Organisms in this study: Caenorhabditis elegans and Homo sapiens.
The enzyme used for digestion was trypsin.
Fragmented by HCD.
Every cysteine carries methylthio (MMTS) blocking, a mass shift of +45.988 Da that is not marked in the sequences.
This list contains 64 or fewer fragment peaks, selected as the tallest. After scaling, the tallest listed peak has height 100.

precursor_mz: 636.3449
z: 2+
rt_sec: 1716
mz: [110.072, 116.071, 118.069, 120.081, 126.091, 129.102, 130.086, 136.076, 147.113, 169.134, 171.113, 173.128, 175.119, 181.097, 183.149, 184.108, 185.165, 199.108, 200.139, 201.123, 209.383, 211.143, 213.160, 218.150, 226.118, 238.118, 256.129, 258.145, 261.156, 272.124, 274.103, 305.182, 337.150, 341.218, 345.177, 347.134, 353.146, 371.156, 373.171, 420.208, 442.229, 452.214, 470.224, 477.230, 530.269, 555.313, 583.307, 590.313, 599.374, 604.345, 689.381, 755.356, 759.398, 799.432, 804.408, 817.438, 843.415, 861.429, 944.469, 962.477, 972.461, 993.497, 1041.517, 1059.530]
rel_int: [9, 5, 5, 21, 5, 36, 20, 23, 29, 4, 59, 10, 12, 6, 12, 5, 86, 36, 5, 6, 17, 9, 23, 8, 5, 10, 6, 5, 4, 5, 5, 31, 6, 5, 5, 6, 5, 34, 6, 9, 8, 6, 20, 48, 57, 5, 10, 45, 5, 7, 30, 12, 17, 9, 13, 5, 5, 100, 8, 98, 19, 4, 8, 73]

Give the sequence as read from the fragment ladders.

The precursor is at m/z 636.3449, its charge is 2+, and its neutral mass is 1270.675 Da.

From the C-terminus, the y series, with water plus one proton (19.018) as its origin:
y1 147.113: +128.095 = K
y2 218.150: +71.037 = A
y3 305.182: +87.032 = S
y4 420.208: +115.026 = D
y5 477.230: +57.022 = G
y6 590.313: +113.083 = L/I
y7 689.381: +99.068 = V
y8 804.408: +115.027 = D
y9 861.429: +57.021 = G
y10 962.477: +101.048 = T
y11 1059.530: +97.053 = P
How far from the last y ion to MH+? 212.15 = a gap (could be L/I + V, in either order)

From the N-terminus, the b series, with one proton (1.007) as its origin:
b2 213.160: +212.153 = a gap (could be L/I + V, in either order)
b ion 583.307: +370.147 = a gap that this step does not resolve

That gives [212.153]PTGDVLGDSAK; these steps do not settle the rest. L is written for L/I.

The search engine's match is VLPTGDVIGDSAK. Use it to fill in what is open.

212.153 Da is VL, whose residues add up to 212.152.
Peptide mass: 1270.677 Da (calculated).

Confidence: secure, 99%
Explained peaks:
147.113,y1
218.150,y2
305.182,y3
420.208,y4
477.230,y5
590.313,y6
689.381,y7
804.408,y8
861.429,y9
962.477,y10
1059.530,y11
530.269,y11^2+
213.160,b2
583.307,b6
129.102,y1-18
130.086,y1-17
200.139,y2-18
201.123,y2-17
843.415,y9-18
944.469,y10-18
1041.517,y11-18
185.165,a2
555.313,a6
171.113,internal IG
181.097,internal PT-18
183.149,internal LP-28
199.108,internal PT
211.143,internal LP
238.118,internal PTG-18
256.129,internal PTG
272.124,internal GDV
274.103,internal TGD
371.156,internal PTGD
373.171,internal TGDV
470.224,internal PTGDV